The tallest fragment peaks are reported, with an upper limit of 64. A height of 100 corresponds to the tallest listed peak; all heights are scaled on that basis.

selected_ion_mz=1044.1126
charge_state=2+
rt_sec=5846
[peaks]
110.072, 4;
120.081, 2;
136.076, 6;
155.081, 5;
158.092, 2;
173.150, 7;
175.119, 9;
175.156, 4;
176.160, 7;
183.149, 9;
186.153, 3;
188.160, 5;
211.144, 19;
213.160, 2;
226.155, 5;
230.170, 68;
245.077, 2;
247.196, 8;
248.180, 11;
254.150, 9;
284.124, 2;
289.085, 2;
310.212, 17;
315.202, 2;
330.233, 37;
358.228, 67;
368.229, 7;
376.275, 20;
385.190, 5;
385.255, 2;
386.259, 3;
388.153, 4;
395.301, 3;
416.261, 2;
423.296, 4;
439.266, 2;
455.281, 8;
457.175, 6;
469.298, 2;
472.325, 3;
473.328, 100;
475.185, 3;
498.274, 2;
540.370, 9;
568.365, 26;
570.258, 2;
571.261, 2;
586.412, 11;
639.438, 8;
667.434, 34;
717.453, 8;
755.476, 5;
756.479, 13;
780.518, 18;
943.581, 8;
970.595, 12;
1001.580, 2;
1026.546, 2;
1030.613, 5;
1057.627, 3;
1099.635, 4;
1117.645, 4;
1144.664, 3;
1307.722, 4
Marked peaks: 376.275 y_1 | 473.328 y_2 | 586.412 y_3 | 717.453 y_4 | 970.595 y_7 | 1057.627 y_8 | 1144.664 y_9 | 1307.722 y_10 | 358.228 b_1 | 455.281 b_2 | 568.365 b_3 | 667.434 b_4 | 780.518 b_5 | 943.581 b_6 | 1030.613 b_7 | 1117.645 b_8 | 1099.635 b_8-H2O | 330.233 a_1 | 540.370 a_3 | 639.438 a_4 | 155.081 int(PG) | 183.149 int(PL-CO) | 211.144 int(PL) | 213.160 int(LV) | 254.150 int(PGV) | 310.212 int(PLV) | 385.190 int(PGVM) | 423.296 int(PLVI) | 498.274 int(PGVML) | 136.076 Imm-Y | 230.170 intact tag
Possible identities:
- (+229.16)-QPLVIYSSPGVMLPK(+229.16): 99%
Formula: C92[13C]8H165N19[15N]2O24S
Error: -7.6 ppm
Cleavages seen: 12 of 14
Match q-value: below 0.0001
Protein: Carnitine O-acetyltransferase (CRAT, A0A9L0RUL7)
Residues: 112-126
Residues whose order the peaks leave open: P9-V11

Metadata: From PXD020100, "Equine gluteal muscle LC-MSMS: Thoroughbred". The biological material was derived from Equus caballus. Proteolysis: trypsin. Note that the instrument was Q Exactive HF.